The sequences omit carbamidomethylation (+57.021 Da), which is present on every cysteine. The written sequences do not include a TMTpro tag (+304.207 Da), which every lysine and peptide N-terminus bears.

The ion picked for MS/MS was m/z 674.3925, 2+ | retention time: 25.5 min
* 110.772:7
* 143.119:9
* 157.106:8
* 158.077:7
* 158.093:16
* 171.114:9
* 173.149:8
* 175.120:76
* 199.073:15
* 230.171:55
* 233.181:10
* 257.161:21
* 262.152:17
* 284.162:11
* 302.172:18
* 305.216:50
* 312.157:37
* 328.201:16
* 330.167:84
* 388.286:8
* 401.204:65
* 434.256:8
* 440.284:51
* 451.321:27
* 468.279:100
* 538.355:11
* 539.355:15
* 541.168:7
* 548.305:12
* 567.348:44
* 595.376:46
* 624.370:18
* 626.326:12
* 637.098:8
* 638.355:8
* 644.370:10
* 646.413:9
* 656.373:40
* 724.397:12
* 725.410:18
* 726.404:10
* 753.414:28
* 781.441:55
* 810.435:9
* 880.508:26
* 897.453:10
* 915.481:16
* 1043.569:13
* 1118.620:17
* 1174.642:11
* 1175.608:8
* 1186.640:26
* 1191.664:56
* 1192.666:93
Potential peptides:
#1 YVGEGSK: 0.99
PTMs: only the fixed ones
Chemical formula: C48[13C]14H100N10[15N]4O18
Monoisotopic mass: 1346.7691 Da
Explained intensity: 35%
Bonds covered: 6 of 6
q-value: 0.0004
Protein match: Protein TANC2 (Tanc2, A2A690)
Protein positions: 197-203
Labelled peaks:
* 110.772:7 "?"
* 143.119:9 "?"
* 157.106:8 "?"
* 158.077:7 "?"
* 158.093:16 "?"
* 171.114:9 "?"
* 173.149:8 "?"
* 175.120:76 "?"
* 199.073:15 "?"
* 230.171:55 "?"
* 233.181:10 "?"
* 257.161:21 "?"
* 262.152:17 "?"
* 284.162:11 "?"
* 302.172:18 "?"
* 305.216:50 "intact tag"
* 312.157:37 "?"
* 328.201:16 "?"
* 330.167:84 "?"
* 388.286:8 "?"
* 401.204:65 "?"
* 434.256:8 "?"
* 440.284:51 "a1"
* 451.321:27 "y1"
* 468.279:100 "b1"
* 538.355:11 "y2"
* 539.355:15 "a2"
* 541.168:7 "?"
* 548.305:12 "?"
* 567.348:44 "b2"
* 595.376:46 "y3"
* 624.370:18 "b3"
* 626.326:12 "?"
* 637.098:8 "?"
* 638.355:8 "?"
* 644.370:10 "?"
* 646.413:9 "?"
* 656.373:40 "?"
* 724.397:12 "?"
* 725.410:18 "?"
* 726.404:10 "?"
* 753.414:28 "b4"
* 781.441:55 "y5"
* 810.435:9 "b5"
* 880.508:26 "y6"
* 897.453:10 "?"
* 915.481:16 "?"
* 1043.569:13 "?"
* 1118.620:17 "?"
* 1174.642:11 "?"
* 1175.608:8 "?"
* 1186.640:26 "?"
* 1191.664:56 "?"
* 1192.666:93 "?"

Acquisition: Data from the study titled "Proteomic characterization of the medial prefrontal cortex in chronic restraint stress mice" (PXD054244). Organism of origin: Mus musculus. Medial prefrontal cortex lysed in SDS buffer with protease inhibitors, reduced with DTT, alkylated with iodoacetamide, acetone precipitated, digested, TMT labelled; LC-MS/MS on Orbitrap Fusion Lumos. The sample: material: medial prefrontal cortex. Protein cleavage by trypsin. Measurements were performed with Orbitrap Fusion Lumos as the instrument.